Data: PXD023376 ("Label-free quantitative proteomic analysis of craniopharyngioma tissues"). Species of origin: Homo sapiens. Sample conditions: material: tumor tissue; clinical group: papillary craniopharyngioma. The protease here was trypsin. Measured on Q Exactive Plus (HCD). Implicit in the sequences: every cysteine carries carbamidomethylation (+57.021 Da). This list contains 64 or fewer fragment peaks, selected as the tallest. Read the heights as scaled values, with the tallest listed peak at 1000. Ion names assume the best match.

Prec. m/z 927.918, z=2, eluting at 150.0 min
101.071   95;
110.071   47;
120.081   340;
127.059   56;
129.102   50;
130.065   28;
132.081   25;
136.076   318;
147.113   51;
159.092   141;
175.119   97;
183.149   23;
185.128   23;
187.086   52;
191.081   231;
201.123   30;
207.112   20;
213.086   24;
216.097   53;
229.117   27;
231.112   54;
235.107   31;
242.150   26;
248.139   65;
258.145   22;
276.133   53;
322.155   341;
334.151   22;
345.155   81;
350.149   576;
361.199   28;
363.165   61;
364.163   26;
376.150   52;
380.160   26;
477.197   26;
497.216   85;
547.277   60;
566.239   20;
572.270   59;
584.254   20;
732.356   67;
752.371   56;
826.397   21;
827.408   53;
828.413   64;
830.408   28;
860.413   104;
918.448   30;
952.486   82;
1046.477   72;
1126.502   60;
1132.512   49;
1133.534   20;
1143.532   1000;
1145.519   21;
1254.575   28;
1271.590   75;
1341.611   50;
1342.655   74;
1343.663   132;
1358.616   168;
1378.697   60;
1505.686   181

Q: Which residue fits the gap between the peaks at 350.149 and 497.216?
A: The observed gap, 147.067, agrees with the residue mass of phenylalanine (F), 147.068.

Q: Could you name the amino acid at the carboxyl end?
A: Arginine (R).

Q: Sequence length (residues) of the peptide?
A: 14 residues.

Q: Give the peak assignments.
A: y1 +R at 175.119 | y2 +W at 361.199 | y3 +W at 547.277 | y5 +GQ at 732.356 | y6 +Q at 860.413 | y8 +GE at 1046.477 | y9 +P at 1143.532 | y9++ at 572.270 | y10 +Q at 1271.590 | y11 +S at 1358.616 | y12 +F at 1505.686 | b2 +YW at 350.149 | b3 +F at 497.216 | b4 +S at 584.254 | y9-NH3 at 1126.502 | y10-NH3 at 1254.575 | b4-H2O at 566.239 | a2 at 322.155 | internal FS-CO at 207.112 | internal SQ at 216.097 | internal FS at 235.107 | internal FSQ-H2O at 345.155 | internal FSQ at 363.165 | immonium Q at 101.071 | immonium F at 120.081 | immonium Y at 136.076 | immonium W at 159.092

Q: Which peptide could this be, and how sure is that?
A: YWFSQPGEQGQWWR
Chance of being right: 99%

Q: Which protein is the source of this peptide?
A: Lipase maturation factor 2 (LMF2, Q9BU23), residues 564 to 577.

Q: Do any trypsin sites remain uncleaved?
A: No.

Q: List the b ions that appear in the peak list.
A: b2, b3 and b4.